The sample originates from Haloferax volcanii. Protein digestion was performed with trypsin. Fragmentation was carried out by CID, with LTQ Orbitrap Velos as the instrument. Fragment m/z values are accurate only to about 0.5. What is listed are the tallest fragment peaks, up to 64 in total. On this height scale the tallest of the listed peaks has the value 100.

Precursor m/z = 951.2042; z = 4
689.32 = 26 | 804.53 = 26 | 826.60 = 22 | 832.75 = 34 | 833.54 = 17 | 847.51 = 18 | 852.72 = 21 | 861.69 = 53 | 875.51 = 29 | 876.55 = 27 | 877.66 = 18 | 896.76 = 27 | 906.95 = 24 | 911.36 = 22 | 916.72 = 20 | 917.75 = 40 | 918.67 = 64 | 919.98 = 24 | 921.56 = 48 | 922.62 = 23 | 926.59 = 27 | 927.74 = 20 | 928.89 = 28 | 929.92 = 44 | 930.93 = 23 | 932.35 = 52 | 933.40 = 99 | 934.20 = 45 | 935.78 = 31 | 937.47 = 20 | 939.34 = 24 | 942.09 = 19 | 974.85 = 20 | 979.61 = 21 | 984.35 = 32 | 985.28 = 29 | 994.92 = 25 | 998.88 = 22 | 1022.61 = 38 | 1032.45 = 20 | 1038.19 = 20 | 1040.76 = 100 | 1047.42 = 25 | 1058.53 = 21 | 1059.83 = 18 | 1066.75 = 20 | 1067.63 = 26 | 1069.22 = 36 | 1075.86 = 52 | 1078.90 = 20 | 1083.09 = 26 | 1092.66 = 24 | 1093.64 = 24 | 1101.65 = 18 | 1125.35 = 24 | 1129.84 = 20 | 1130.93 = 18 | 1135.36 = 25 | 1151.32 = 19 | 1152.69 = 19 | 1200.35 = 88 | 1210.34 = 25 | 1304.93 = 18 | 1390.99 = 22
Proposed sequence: DVFGDVEAFLDSEEVSDLIGSELELAFADSPSDVGK
Confidence: 0.50
Also possible: DVFGNVEAFLDSEEVSDLIGSELELAFADSPSDVGK at M+1 [0.40]
More than one sequence is compatible with the scan.
Measured neutral mass: 3800.788 Da
Assignments for the first candidate:
689.32 = 26 y7 | 804.53 = 26 y8 | 826.60 = 22 ? | 832.75 = 34 ? | 833.54 = 17 ? | 847.51 = 18 ? | 852.72 = 21 ? | 861.69 = 53 y17²⁺ | 875.51 = 29 y9 | 876.55 = 27 ? | 877.66 = 18 ? | 896.76 = 27 ? | 906.95 = 24 ? | 911.36 = 22 ? | 916.72 = 20 ? | 917.75 = 40 ? | 918.67 = 64 ? | 919.98 = 24 ? | 921.56 = 48 ? | 922.62 = 23 ? | 926.59 = 27 ? | 927.74 = 20 ? | 928.89 = 28 ? | 929.92 = 44 ? | 930.93 = 23 ? | 932.35 = 52 ? | 933.40 = 99 ? | 934.20 = 45 ? | 935.78 = 31 ? | 937.47 = 20 ? | 939.34 = 24 ? | 942.09 = 19 ? | 974.85 = 20 y19²⁺ | 979.61 = 21 ? | 984.35 = 32 b18²⁺ | 985.28 = 29 ? | 994.92 = 25 ? | 998.88 = 22 ? | 1022.61 = 38 y10 | 1032.45 = 20 y20²⁺ or b19-H2O²⁺ | 1038.19 = 20 ? | 1040.76 = 100 ? | 1047.42 = 25 ? | 1058.53 = 21 ? | 1059.83 = 18 ? | 1066.75 = 20 ? | 1067.63 = 26 ? | 1069.22 = 36 ? | 1075.86 = 52 y21²⁺ | 1078.90 = 20 ? | 1083.09 = 26 ? | 1092.66 = 24 ? | 1093.64 = 24 ? | 1101.65 = 18 ? | 1125.35 = 24 y22²⁺ | 1129.84 = 20 ? | 1130.93 = 18 ? | 1135.36 = 25 ? | 1151.32 = 19 ? | 1152.69 = 19 ? | 1200.35 = 88 ? | 1210.34 = 25 ? | 1304.93 = 18 ? | 1390.99 = 22 b26²⁺